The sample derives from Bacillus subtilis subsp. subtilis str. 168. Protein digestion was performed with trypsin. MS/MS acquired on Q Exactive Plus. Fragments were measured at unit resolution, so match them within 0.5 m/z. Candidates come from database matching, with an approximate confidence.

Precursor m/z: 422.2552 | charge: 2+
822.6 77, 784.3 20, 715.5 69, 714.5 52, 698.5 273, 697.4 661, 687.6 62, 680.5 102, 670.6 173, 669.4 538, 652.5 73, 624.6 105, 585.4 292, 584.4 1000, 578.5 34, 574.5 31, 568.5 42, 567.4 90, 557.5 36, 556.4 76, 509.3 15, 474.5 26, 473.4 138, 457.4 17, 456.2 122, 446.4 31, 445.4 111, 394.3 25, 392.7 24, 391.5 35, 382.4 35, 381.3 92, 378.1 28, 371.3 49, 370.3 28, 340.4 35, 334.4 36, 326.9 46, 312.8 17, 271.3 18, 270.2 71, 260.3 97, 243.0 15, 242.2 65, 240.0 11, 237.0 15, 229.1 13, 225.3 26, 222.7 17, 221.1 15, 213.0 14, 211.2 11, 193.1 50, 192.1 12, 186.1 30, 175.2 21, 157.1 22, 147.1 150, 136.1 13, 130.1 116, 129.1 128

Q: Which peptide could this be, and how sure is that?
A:
1. RIEGQIK (secure, 99%)

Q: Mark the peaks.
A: 584.4 -> b5, 697.4 -> b6, 669.4 -> a6 or y6-H2O, 585.4 -> b5 iso1, 698.5 -> b6 iso1, 147.1 -> y1, 129.1 -> a1 or y1-H2O, 456.2 -> b4, 445.4 -> y4, 680.5 -> b6-NH3, 260.3 -> y2, 381.3 -> b3-H2O, 567.4 -> b5-NH3, 270.2 -> b2, 687.6 -> y6, 568.5 -> b5-NH3 iso1, 446.4 -> y4 iso1, 370.3 -> y3-H2O, 457.4 -> b4 iso1

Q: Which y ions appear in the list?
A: y1, y2, y4 and y6.

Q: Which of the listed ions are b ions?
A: b2, b4, b5 and b6.